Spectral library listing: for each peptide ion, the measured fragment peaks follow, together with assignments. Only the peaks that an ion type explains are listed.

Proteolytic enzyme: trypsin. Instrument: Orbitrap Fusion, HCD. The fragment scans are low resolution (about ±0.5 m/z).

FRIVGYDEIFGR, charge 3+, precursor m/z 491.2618
[
136.08 (348) = imm. Y
175.11 (271) = y1
215.11 (112) = y2-NH3
232.21 (221) = y2
287.12 (107) = b2-NH3 or b5^2
362.17 (123) = y3-NH3
379.18 (1000) = y3
380.19 (138) = y3 13C
516.29 (142) = b4
573.31 (321) = b5
603.23 (106) = y5-H2O
621.31 (238) = y5
736.33 (374) = y6
737.34 (109) = y6 13C
851.39 (378) = b7
852.37 (122) = b7 13C
980.42 (412) = b8
981.38 (188) = b8 13C
]
Probability correct: 99%